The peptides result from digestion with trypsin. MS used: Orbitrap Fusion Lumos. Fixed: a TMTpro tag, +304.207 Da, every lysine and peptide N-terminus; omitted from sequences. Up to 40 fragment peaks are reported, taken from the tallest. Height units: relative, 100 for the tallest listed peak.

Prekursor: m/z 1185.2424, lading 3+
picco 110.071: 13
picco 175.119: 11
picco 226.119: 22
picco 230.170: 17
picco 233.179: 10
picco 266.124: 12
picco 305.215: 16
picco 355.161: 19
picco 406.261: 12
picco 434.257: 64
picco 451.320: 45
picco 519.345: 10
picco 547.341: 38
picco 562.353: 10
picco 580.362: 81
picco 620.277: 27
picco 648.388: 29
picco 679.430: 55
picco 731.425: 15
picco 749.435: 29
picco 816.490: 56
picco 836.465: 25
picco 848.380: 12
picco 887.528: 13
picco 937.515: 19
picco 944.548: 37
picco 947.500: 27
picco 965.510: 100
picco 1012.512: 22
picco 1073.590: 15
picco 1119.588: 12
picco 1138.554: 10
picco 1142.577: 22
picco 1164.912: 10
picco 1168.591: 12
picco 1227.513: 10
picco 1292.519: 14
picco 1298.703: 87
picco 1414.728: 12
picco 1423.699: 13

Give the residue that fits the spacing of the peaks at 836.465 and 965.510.
The spacing comes out at 129.045. That corresponds to glutamate (E), residue mass 129.043.

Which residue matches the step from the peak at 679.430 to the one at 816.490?
For a gap of 137.060, the match is histidine (H), with residue mass 137.059.

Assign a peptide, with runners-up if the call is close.
EITTSEPGSSEM[Oxidation]GASDQLDPQEGAHVEK
Confidence: 0.99

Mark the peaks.
imm(H) at 110.071 | int PQ at 226.119 | int GAH at 266.124 | intact tag at 305.215 | int PQE at 355.161 | a1 at 406.261 | b1 at 434.257 | y1 at 451.320 | a2 at 519.345 | b2 at 547.341 | y2-H2O at 562.353 | y2 at 580.362 | int PQEGAH at 620.277 | b3 at 648.388 | y3 at 679.430 | b4-H2O at 731.425 | b4 at 749.435 | y4 at 816.490 | b5 at 836.465 | y5 at 887.528 | a6 at 937.515 | y6 at 944.548 | b6-H2O at 947.500 | b6 at 965.510 | y7 at 1073.590 | b8 at 1119.588 | y9 at 1298.703

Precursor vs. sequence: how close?
From the calculated m/z, 1185.2414, an error of +0.9 ppm follows.

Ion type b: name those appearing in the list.
b1, b2, b3, b4, b5, b6 and b8.